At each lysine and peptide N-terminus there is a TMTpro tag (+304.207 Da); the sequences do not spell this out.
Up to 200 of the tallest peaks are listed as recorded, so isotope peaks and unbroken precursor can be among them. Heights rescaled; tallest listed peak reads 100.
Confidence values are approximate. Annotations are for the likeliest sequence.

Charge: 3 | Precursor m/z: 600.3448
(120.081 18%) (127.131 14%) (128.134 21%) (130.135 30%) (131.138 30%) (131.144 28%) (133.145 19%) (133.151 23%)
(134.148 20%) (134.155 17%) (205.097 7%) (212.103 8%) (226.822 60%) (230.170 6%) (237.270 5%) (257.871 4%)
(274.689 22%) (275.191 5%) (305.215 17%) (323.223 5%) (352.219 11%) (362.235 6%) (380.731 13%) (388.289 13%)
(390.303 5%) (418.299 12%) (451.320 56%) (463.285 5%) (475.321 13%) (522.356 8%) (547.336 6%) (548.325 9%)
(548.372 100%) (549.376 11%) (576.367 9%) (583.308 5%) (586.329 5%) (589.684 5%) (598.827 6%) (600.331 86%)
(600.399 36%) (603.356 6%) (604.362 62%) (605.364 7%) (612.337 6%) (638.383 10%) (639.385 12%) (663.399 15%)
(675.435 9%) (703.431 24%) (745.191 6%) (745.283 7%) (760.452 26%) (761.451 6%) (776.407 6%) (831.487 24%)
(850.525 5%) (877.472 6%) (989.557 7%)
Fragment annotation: 451.320 (y1 +K), 548.372 (y2 +P), 274.689 (y2++), 663.399 (y3 +D), 362.235 (b1 +G), 475.321 (b2 +L), 604.362 (b3 +E), 703.431 (b4 +V), 760.452 (b5 +G), 831.487 (b6 +A), 989.557 (b8 +TG), 576.367 (a3), 675.435 (a4), 205.097 (int(GF)), 120.081 (F immonium), 305.215 (intact tag), 127.131 (tag reporter), 128.134 (tag reporter), 130.135 (tag reporter), 131.138 (tag reporter), 131.144 (tag reporter), 133.145 (tag reporter), 133.151 (tag reporter), 134.148 (tag reporter), 134.155 (tag reporter), 275.191 (y2++ iso1), 549.376 (y2 iso1), 605.364 (b3 iso1), 761.451 (b5 iso1)
Top candidate: GLEVGATGFDPK
Probability: 0.99
Modifications: only the fixed ones; Molecular formula: C69[13C]14H133N15[15N]4O24; Calculated monoisotopic mass: 1798.0122 Da; Explained intensity: 63%; Cleavages seen: 10 of 11; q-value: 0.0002; Precursor neutral mass: 1798.013 Da; Order taken from the database: T7-G8

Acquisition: The digestion used trypsin. Which instrument? Orbitrap Fusion Lumos.